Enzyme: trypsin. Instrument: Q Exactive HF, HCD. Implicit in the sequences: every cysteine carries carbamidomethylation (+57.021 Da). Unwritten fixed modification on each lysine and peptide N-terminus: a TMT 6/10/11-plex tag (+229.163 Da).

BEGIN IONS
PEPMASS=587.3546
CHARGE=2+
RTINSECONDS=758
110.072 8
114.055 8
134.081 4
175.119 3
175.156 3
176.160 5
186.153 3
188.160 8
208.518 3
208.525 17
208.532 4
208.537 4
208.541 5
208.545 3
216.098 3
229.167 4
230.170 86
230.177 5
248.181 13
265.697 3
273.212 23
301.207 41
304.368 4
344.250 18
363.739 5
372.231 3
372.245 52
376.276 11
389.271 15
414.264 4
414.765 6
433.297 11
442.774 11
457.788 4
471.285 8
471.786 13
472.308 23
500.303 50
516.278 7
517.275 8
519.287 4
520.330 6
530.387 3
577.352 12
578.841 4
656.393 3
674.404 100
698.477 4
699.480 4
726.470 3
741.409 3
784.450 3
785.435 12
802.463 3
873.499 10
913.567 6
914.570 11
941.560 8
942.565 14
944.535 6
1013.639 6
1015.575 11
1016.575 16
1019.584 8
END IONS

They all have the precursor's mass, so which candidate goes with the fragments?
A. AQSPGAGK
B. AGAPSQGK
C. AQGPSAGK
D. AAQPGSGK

Option D.

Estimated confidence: 0.99
Peak annotations:
376.28	y1
433.30	y2
520.33	y3
577.35	y4
674.40	y5
802.46	y6
873.50	y7
301.21	b1
372.25	b2
500.30	b3
741.41	b6
656.39	y5-H2O
784.45	y6-H2O
785.44	y6-NH3
273.21	a1
344.25	a2
472.31	a3
578.84	parent-NH3++
230.17	tag ion